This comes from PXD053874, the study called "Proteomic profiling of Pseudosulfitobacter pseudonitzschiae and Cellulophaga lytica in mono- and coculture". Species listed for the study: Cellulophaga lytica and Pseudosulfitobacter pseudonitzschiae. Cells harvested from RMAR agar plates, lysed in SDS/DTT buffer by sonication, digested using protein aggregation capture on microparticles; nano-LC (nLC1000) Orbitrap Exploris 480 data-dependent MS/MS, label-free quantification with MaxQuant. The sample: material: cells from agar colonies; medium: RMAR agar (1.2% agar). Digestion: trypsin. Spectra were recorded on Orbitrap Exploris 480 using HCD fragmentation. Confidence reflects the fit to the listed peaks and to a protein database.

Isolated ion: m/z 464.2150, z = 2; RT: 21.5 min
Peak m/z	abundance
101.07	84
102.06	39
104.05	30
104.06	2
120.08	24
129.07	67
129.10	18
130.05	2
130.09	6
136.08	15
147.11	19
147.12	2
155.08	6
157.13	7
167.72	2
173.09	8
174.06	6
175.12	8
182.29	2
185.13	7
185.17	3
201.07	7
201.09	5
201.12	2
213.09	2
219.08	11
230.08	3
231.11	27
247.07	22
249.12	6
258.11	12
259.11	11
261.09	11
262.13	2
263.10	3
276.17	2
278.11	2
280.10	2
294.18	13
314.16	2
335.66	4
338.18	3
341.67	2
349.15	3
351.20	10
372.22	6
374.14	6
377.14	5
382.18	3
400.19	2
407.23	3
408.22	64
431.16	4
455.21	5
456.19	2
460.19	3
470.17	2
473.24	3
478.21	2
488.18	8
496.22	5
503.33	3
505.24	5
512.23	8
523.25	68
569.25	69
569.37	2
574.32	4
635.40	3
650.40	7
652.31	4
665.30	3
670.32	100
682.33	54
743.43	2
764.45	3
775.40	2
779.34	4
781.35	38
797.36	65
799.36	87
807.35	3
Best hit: GAEFDGGFK - confident, 99%
Mods: none
Elemental formula: C42H58N10O14
Error: +2.2 ppm
Backbone bonds with an ion: 7 of 8
Organism: Cellulophaga lytica
Residues whose order the peaks leave open: G1-A2
Fragment assignments: 101.07 = a_2; 102.06 = Imm-E; 120.08 = Imm-F; 129.07 = b_2; 129.10 = y_1-H2O; 130.09 = y_1-NH3; 147.11 = y_1; 173.09 = int(AE-CO); 201.09 = int(AE); 230.08 = int(DGG); 258.11 = b_3; 262.13 = y_5^2; 263.10 = int(FD); 276.17 = y_2-H2O; 294.18 = y_2; 335.66 = y_6^2; 351.20 = y_3; 377.14 = int(FDGG); 400.19 = y_7^2; 408.22 = y_4; 455.21 = p-H2O^2; 505.24 = y_5-H2O; 523.25 = y_5; 652.31 = y_6-H2O; 670.32 = y_6; 781.35 = y_7-H2O; 799.36 = y_7